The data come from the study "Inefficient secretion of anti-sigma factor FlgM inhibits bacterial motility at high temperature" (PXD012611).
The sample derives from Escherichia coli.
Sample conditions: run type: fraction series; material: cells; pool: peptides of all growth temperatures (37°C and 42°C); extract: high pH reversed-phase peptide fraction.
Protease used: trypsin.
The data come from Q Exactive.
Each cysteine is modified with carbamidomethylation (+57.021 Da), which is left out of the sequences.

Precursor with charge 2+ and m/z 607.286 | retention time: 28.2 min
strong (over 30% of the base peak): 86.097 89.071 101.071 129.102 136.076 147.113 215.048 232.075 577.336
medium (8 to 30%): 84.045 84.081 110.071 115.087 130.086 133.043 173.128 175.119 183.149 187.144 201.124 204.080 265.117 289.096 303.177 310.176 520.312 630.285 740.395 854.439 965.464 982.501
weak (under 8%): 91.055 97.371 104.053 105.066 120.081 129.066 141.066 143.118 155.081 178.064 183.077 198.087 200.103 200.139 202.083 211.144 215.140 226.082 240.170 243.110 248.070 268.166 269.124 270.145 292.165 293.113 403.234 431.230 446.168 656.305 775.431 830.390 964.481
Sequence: ACQNYGPLYK
Probability correct: 99%
Theoretical neutral mass: 1212.5597 Da
Share of listed intensity explained: 56%
Backbone bonds with an ion: 7 of 9
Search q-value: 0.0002
Fragment assignments: 147.11 (y1) | 310.18 (y2) | 520.31 (y4) | 577.34 (y5) | 740.40 (y6) | 854.44 (y7) | 982.50 (y8) | 232.08 (b2) | 129.10 (y1-H2O) | 130.09 (y1-NH3) | 292.17 (y2-H2O) | 965.46 (y8-NH3) | 204.08 (a2) | 268.17 (int GPL) | 431.23 (int YGPL) | 84.05 (imm. Q-NH3) | 84.08 (imm. K-NH3) | 86.10 (imm. L/I) | 101.07 (imm. Q) | 133.04 (imm. C(cam)) | 136.08 (imm. Y)